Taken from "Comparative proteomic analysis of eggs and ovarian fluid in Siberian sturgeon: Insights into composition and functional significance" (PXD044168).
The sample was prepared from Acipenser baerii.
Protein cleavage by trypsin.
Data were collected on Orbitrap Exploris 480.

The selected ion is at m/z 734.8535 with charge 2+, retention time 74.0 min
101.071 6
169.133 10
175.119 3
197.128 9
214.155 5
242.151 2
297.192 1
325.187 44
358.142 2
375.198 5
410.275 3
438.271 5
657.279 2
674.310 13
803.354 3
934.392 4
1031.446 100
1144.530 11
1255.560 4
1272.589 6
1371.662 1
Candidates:
* PVQIPMEPSDAER | 90%
Modifications: none
Matched intensity: 100%
Bond coverage: 9 of 12
Specificity: one end was not made by the enzyme
What each peak is: 175.12 (y1+), 375.20 (y3+), 674.31 (y6+), 803.35 (y7+), 934.39 (y8+), 1031.45 (y9+), 1144.53 (y10+), 1272.59 (y11+), 1371.66 (y12+), 197.13 (b2+), 325.19 (b3+), 438.27 (b4+), 657.28 (y6-NH3+), 1255.56 (y11-NH3+), 169.13 (a2+), 297.19 (a3+), 410.28 (a4+), 214.16 (int. QI-CO), 242.15 (int. QI), 358.14 (int. PME), 101.07 (immonium Q)